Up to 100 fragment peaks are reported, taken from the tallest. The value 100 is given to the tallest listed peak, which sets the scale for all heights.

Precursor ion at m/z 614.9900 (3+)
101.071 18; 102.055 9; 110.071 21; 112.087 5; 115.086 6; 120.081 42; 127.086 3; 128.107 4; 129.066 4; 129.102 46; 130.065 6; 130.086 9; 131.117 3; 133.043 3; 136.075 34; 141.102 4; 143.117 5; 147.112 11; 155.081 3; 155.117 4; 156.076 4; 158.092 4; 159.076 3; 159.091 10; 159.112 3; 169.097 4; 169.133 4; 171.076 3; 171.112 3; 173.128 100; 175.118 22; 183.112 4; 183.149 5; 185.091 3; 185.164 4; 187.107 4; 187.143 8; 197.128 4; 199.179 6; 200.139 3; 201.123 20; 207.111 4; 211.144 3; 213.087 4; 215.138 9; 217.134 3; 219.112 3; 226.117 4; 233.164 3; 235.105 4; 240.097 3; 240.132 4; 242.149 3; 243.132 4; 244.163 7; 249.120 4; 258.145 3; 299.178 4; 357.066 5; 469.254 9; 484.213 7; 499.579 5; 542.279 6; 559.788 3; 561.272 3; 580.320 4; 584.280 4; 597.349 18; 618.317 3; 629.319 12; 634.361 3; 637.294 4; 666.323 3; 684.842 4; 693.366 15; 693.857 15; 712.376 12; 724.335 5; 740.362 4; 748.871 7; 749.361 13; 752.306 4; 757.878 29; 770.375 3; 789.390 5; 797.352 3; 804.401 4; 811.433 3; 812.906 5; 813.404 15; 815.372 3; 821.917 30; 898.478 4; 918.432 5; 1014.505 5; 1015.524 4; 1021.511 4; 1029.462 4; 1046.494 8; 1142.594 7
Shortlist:
#1 SLQESRPFSVDFFRK | 0.99
Modified residues: none; Molecular formula: C84H127N23O24; Calculated monoisotopic mass: 1841.9424 Da; Mass error: +3.1 ppm; Share of listed intensity explained: 49%; From protein: U3 small nucleolar RNA-associated protein 6 homolog (UTP6, Q9NYH9); Position in protein: 499-513; Protein's organism: Homo sapiens; Observed mass: 1841.948 Da; Residues the ladder does not order: S1-L2, Q3-E4, S5-R6, P7-F8, S9-V10, F12-R14
Assigned peaks:
101.071 Imm-Q
102.055 Imm-E
112.087 Imm-R-17
120.081 Imm-F
129.102 y1-18
130.086 y1-17
147.112 y1
159.112 int(SV-28)
169.097 int(SV-18)
173.128 a2
183.112 b2-18
187.107 int(SV)
201.123 b2
207.111 int(FS-28)
217.134 y3-17^2
235.105 int(FS)
242.149 int(LQ)
299.178 y4^2
580.320 y4-17
597.349 y4
693.366 y11^2
712.376 y5
812.906 y13-18^2
813.404 y13-17^2
821.917 y13^2
898.478 y7
1014.505 b9-18
1142.594 y9

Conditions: This one is from Homo sapiens. Sample conditions: material: peripheral blood mononuclear cells; treatment: inflammatory stimulation; extract: nuclear proteins; method: Q Exactive LC-MS/MS. Protein cleavage by trypsin. Fragmentation used: HCD.